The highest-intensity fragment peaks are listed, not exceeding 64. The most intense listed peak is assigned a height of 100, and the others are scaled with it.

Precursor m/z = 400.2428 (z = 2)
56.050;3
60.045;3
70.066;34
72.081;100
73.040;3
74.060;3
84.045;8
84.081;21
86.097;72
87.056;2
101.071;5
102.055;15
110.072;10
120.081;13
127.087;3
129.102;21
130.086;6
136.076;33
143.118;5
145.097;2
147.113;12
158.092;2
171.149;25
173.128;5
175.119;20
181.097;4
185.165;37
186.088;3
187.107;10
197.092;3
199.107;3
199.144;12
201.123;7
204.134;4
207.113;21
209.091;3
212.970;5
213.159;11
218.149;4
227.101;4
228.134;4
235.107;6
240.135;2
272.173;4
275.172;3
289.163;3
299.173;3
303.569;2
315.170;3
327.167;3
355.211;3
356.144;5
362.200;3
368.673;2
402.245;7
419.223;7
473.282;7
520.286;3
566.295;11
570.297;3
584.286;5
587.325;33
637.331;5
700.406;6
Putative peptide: VLNAINR
ID confidence: firm, 99%
Explained intensity: 45%
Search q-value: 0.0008
Precursor neutral mass: 798.471 Da
Peak annotations:
56.050;3 n/a
60.045;3 n/a
70.066;34 n/a
72.081;100 V immonium
73.040;3 n/a
74.060;3 n/a
84.045;8 n/a
84.081;21 n/a
86.097;72 L/I immonium
87.056;2 N immonium
101.071;5 n/a
102.055;15 n/a
110.072;10 n/a
120.081;13 n/a
127.087;3 n/a
129.102;21 n/a
130.086;6 n/a
136.076;33 n/a
143.118;5 n/a
145.097;2 n/a
147.113;12 n/a
158.092;2 y1-NH3
171.149;25 n/a
173.128;5 n/a
175.119;20 y1
181.097;4 n/a
185.165;37 a2
186.088;3 int(NA)
187.107;10 n/a
197.092;3 n/a
199.107;3 n/a
199.144;12 n/a
201.123;7 n/a
204.134;4 n/a
207.113;21 n/a
209.091;3 n/a
212.970;5 n/a
213.159;11 b2
218.149;4 n/a
227.101;4 n/a
228.134;4 int(LN)
235.107;6 n/a
240.135;2 n/a
272.173;4 n/a
275.172;3 n/a
289.163;3 y2
299.173;3 int(LNA)
303.569;2 n/a
315.170;3 n/a
327.167;3 n/a
355.211;3 n/a
356.144;5 n/a
362.200;3 n/a
368.673;2 n/a
402.245;7 y3
419.223;7 n/a
473.282;7 y4
520.286;3 n/a
566.295;11 n/a
570.297;3 y5-NH3
584.286;5 n/a
587.325;33 y5
637.331;5 n/a
700.406;6 y6
Likely co-fragmented peptide: YAFGSAGK/2 at m/z 400.70, with 147.11: y1, 204.13: y2, 235.11: b2, 275.17: y3, 362.20: y4, 419.22: y5, 566.30: y6, 637.33: y7

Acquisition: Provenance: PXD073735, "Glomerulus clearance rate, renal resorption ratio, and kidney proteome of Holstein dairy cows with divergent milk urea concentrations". Derived from Bos taurus. Experimental condition: strain: German Holstein; material: kidney cortex and medulla; medium: total mixed ration, 15% crude protein. Protease used: trypsin. The mass spectrometer used for acquisition was Q Exactive HF.